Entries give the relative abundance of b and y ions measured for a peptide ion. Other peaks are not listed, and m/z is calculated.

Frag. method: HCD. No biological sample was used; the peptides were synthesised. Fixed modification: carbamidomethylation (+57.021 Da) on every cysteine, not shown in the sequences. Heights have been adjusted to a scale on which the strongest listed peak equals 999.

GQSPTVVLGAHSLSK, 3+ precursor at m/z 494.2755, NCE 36
147.113 (rel. 150) y1;
186.087 (rel. 999) b2;
234.145 (rel. 240) y2;
273.119 (rel. 240) b3;
286.164 (rel. 50) y5^2;
321.682 (rel. 20) y6^2;
347.229 (rel. 70) y3;
350.193 (rel. 100) y7^2;
406.735 (rel. 190) y8^2;
434.261 (rel. 350) y4;
456.269 (rel. 190) y9^2;
505.803 (rel. 40) y10^2;
556.327 (rel. 40) y11^2;
570.288 (rel. 20) b6;
571.320 (rel. 310) y5;
604.854 (rel. 60) y12^2;
624.341 (rel. 30) b13^2;
642.357 (rel. 150) y6;
699.378 (rel. 949) y7;
812.462 (rel. 779) y8;
911.531 (rel. 579) y9;
1010.599 (rel. 220) y10;
1111.647 (rel. 160) y11

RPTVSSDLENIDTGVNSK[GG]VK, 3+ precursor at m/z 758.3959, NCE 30
147.113 (rel. 120) y1;
246.181 (rel. 50) y2;
254.161 (rel. 30) b2;
372.188 (rel. 110) b7^2;
423.246 (rel. 20) y7^2;
428.730 (rel. 80) b8^2;
454.277 (rel. 100) b4;
473.769 (rel. 110) y8^2;
488.319 (rel. 70) y3;
493.251 (rel. 210) b9^2;
531.283 (rel. 40) y9^2;
541.309 (rel. 50) b5;
550.273 (rel. 260) b10^2;
575.351 (rel. 150) y4;
587.825 (rel. 40) y10^2;
606.815 (rel. 170) b11^2;
628.341 (rel. 50) b6;
644.846 (rel. 30) y11^2;
664.328 (rel. 60) b12^2;
689.394 (rel. 410) y5;
709.368 (rel. 20) y12^2;
714.852 (rel. 60) b13^2;
743.368 (rel. 769) b7;
788.462 (rel. 170) y6;
845.484 (rel. 539) y7;
856.452 (rel. 559) b8;
946.532 (rel. 480) y8;
985.495 (rel. 739) b9;
1014.503 (rel. 20) b18^2;
1061.559 (rel. 999) y9;
1064.037 (rel. 20) b19^2;
1099.538 (rel. 819) b10;
1174.643 (rel. 120) y10;
1212.622 (rel. 80) b11;
1288.686 (rel. 90) y11;
1327.649 (rel. 80) b12;
1417.728 (rel. 20) y12;
1485.718 (rel. 20) b14

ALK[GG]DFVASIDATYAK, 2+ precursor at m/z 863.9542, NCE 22
147.113 (rel. 30) y1;
218.150 (rel. 50) y2;
381.213 (rel. 70) y3;
427.266 (rel. 470) b3;
482.261 (rel. 60) y4;
542.293 (rel. 230) b4;
553.298 (rel. 80) y5;
668.325 (rel. 170) y6;
689.362 (rel. 200) b5;
771.894 (rel. 999) y13^2;
781.409 (rel. 110) y7;
788.430 (rel. 490) b6;
828.436 (rel. 100) y14^2;
859.467 (rel. 320) b7;
868.441 (rel. 539) y8;
939.478 (rel. 749) y9;
946.499 (rel. 80) b8;
1038.547 (rel. 400) y10;
1059.583 (rel. 80) b9;
1174.610 (rel. 60) b10;
1185.615 (rel. 310) y11;
1245.647 (rel. 60) b11;
1300.642 (rel. 639) y12;
1509.758 (rel. 50) b13;
1542.780 (rel. 40) y13

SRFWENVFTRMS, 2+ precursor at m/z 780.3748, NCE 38
244.140 (rel. 454) b2;
391.209 (rel. 136) b3;
494.239 (rel. 227) y4;
641.308 (rel. 409) y5;
662.333 (rel. 681) b10^2;
706.331 (rel. 454) b5;
727.854 (rel. 136) b11^2;
736.859 (rel. 999) y11^2;
820.374 (rel. 545) b6;
854.419 (rel. 590) y7;
919.442 (rel. 590) b7;
983.461 (rel. 681) y8;
1066.510 (rel. 363) b8;
1169.541 (rel. 454) y9;
1316.609 (rel. 500) y10

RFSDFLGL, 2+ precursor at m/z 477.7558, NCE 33
132.102 (rel. 430) y1;
189.123 (rel. 579) y2;
302.207 (rel. 20) y3;
304.177 (rel. 10) b2;
391.209 (rel. 20) b3;
506.236 (rel. 839) b4;
653.304 (rel. 999) b5;
766.388 (rel. 500) b6;
823.410 (rel. 390) b7

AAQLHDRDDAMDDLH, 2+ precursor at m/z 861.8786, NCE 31
143.081 (rel. 10) b2;
156.077 (rel. 999) y1;
269.161 (rel. 310) y2;
271.140 (rel. 70) b3;
384.188 (rel. 90) y3;
499.215 (rel. 70) y4;
521.283 (rel. 30) b5;
547.255 (rel. 50) b10^2;
612.775 (rel. 30) b11^2;
630.255 (rel. 30) y5;
636.310 (rel. 50) b6;
670.288 (rel. 60) b12^2;
701.292 (rel. 70) y6;
726.812 (rel. 30) y12^2;
727.802 (rel. 509) b13^2;
784.344 (rel. 110) b14^2;
790.842 (rel. 20) y13^2;
792.411 (rel. 20) b7;
816.319 (rel. 30) y7;
826.360 (rel. 20) y14^2;
907.438 (rel. 60) b8;
1022.465 (rel. 120) b9;
1087.447 (rel. 40) y9;
1093.502 (rel. 40) b10;
1202.474 (rel. 40) y10;
1224.543 (rel. 60) b11;
1339.570 (rel. 140) b12;
1452.617 (rel. 20) y12;
1454.596 (rel. 470) b13;
1567.681 (rel. 260) b14

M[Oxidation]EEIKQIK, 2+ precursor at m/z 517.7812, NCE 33
147.113 (rel. 999) y1;
260.197 (rel. 400) y2;
277.085 (rel. 490) b2;
379.742 (rel. 70) y6^2;
388.186 (rel. 30) b6^2;
388.255 (rel. 310) y3;
406.128 (rel. 579) b3;
444.263 (rel. 60) y7^2;
516.350 (rel. 450) y4;
519.212 (rel. 210) b4;
629.434 (rel. 380) y5;
647.307 (rel. 110) b5;
758.477 (rel. 529) y6;
775.365 (rel. 330) b6;
887.520 (rel. 150) y7;
888.450 (rel. 250) b7

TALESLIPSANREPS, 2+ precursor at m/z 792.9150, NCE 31
173.092 (rel. 60) b2;
203.103 (rel. 50) y2;
286.176 (rel. 60) b3;
415.219 (rel. 40) b4;
429.209 (rel. 20) y8^2;
502.251 (rel. 50) b5;
602.289 (rel. 20) y5;
615.335 (rel. 110) b6;
673.326 (rel. 20) y6;
728.419 (rel. 30) b7;
760.358 (rel. 30) y7;
857.411 (rel. 999) y8;
912.504 (rel. 70) b9;
970.495 (rel. 150) y9;
1083.579 (rel. 40) y10;
1170.611 (rel. 70) y11;
1299.654 (rel. 30) y12;
1382.727 (rel. 10) b13

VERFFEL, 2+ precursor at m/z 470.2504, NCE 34
132.102 (rel. 999) y1;
229.118 (rel. 111) b2;
261.145 (rel. 37) y2;
266.648 (rel. 25) b4^2;
340.182 (rel. 25) b5^2;
385.219 (rel. 469) b3;
404.703 (rel. 25) b6^2;
532.288 (rel. 382) b4;
679.356 (rel. 814) b5;
711.382 (rel. 321) y5;
808.399 (rel. 987) b6;
840.425 (rel. 469) y6